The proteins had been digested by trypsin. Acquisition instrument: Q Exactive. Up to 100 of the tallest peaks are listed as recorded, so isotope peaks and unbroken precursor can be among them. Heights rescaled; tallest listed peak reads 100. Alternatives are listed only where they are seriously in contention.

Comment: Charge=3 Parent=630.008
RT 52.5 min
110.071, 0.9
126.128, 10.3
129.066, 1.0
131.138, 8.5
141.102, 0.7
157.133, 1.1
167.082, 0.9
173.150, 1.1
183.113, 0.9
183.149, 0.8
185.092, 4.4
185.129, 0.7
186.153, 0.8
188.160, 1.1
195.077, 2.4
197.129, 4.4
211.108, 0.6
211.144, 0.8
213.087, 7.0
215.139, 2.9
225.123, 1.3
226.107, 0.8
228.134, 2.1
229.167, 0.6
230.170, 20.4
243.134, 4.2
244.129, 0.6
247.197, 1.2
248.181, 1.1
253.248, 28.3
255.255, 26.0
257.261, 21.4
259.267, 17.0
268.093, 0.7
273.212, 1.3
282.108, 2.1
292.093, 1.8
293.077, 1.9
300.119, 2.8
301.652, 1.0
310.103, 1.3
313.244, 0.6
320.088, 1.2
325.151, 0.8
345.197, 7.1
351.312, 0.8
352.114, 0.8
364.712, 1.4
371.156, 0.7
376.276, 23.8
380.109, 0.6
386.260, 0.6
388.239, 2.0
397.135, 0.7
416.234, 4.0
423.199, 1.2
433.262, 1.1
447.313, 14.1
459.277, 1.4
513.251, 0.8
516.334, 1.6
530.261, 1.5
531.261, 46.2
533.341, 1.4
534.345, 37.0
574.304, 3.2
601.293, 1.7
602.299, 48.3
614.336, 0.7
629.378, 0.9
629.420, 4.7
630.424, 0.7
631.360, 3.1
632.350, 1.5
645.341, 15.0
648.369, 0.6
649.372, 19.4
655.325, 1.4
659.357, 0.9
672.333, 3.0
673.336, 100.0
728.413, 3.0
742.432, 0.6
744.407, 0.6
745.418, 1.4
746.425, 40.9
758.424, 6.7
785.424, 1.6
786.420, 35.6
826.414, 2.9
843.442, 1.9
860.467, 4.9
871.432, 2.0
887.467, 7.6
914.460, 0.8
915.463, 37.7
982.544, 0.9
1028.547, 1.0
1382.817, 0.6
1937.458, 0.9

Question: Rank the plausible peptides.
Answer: [+229.1629]-DADAALEINPDSAK[+229.1629] (prob. 0.99)

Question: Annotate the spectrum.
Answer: 376.276: y1; 447.313: y2; 534.345: y3; 649.372: y4; 746.425: y5; 860.467: y6; 345.197: b1; 416.234: b2; 531.261: b3; 602.299: b4; 673.336: b5; 786.420: b6; 915.463: b7; 1028.547: b8; 516.334: y3-H2O; 631.360: y4-H2O; 632.350: y4-NH3; 728.413: y5-H2O; 364.712: y5-H2O++; 843.442: y6-NH3; 513.251: b3-H2O; 655.325: b5-H2O; 388.239: a2; 574.304: a4; 645.341: a5; 758.424: a6; 887.467: a7; 157.133: int(AL-CO); 185.092: int(PD-CO); 185.129: int(AL); 213.087: int(PD); 215.139: int(LE-CO); 225.123: int(LE-H2O); 228.134: int(IN); 243.134: int(LE); 282.108: int(PDS-H2O); 300.119: int(PDS); 371.156: int(PDSA); 230.170: cleaved tag; 126.128: reporter; 131.138: reporter

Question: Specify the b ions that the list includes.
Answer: b1, b2, b3, b4, b5, b6, b7 and b8.

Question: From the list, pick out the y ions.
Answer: y1, y2, y3, y4, y5 and y6.